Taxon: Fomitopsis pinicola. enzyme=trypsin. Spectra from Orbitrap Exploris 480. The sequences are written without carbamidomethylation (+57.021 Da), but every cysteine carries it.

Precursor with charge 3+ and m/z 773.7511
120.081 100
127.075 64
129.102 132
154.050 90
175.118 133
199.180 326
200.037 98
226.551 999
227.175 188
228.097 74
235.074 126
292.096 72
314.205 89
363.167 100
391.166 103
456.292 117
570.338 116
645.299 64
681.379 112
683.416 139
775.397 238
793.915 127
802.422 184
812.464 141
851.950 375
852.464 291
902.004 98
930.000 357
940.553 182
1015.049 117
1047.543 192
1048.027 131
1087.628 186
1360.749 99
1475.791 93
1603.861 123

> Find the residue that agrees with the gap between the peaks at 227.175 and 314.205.
Peak-to-peak difference 87.030; matches serine (S), residue mass 87.032.

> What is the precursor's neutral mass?
In daltons, 2318.231, from (m/z − 1.00728) × 3.

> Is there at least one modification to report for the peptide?
Yes, report oxidation on M4.

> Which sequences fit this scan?
LLSM[Oxidation]GVVQDSSVFKEINPAIR
Confidence in the match: firm

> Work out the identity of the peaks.
- Imm-F, 120.081
- y1, 175.118
- a2, 199.180
- b2, 227.175
- internal SM[Oxidation], 235.074
- internal SM[Oxidation]G, 292.096
- b3, 314.205
- internal SM[Oxidation]GV, 391.166
- y4, 456.292
- y5, 570.338
- y6, 683.416
- y14-NH3 2+, 793.915
- y14 2+, 802.422
- y7, 812.464
- y15 2+, 851.950
- y17 2+, 930.000
- y8, 940.553
- y9, 1087.628
- y12, 1360.749
- y13, 1475.791
- y14, 1603.861

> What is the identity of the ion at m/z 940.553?
m/z 940.553 is y8: the last 8 residues (KEINPAIR), charge 1+.

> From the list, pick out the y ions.
y1, y4, y5, y6, y7, y8, y9, y12, y13, y14, y15 and y17.

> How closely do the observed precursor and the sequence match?
Compared with the calculated m/z (773.7507), the error amounts to +0.5 ppm.